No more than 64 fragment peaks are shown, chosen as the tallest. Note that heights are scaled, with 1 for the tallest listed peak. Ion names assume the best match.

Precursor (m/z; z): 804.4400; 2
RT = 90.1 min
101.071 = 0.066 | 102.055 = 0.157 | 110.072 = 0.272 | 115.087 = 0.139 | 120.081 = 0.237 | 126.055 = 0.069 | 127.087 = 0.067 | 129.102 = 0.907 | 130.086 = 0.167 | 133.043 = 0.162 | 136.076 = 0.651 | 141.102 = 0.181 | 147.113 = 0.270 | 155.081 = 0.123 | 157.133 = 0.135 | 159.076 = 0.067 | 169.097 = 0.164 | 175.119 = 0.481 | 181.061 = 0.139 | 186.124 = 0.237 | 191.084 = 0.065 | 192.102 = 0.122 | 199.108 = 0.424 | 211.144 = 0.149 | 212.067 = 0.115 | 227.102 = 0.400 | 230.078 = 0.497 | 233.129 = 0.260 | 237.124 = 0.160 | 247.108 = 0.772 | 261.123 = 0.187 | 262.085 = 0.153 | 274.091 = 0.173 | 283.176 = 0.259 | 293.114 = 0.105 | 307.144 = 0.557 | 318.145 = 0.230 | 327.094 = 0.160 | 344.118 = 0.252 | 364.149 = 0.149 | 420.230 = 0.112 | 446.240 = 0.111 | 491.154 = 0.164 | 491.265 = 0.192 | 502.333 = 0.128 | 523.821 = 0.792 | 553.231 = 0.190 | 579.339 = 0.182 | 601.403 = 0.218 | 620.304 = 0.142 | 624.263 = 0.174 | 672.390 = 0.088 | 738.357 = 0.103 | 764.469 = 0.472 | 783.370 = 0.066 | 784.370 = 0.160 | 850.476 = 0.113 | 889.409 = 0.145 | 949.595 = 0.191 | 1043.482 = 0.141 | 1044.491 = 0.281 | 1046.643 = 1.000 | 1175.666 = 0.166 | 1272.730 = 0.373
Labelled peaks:
102.055 imm(E)
136.076 imm(Y)
175.119 y(1)
237.124 a(2)
247.108 b(2)-H2O
283.176 int. PGK
318.145 b(3)-H2O
446.240 int. PGKY
502.333 y(4)
523.821 y(9) 2+
579.339 y(10)-H2O 2+
601.403 y(5)
672.390 y(12) 2+
764.469 y(6)
949.595 y(8)
1046.643 y(9)
1175.666 y(10)
1272.730 y(11)
Best hit: YTAPEPGKYVITIR 0.99
Modifications: none
Calculated monoisotopic mass: 1606.8719 Da
Intensity explained: 41%
Protein match: Filamin-C (FLNC, Q14315)
Protein positions: 1706-1719
Protein's organism: Homo sapiens
Observed mass: 1606.865 Da
Stretches of unproven order: Y1-T2, G7-K8, I11-I13

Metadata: The sample is from Homo sapiens. Recorded for this sample: material: primary fibroblasts; treatment: untreated control; extract: cytoplasmic fraction; method: LC-MS/MS data-dependent, Q Exactive, label-free. The data were collected using HCD fragmentation.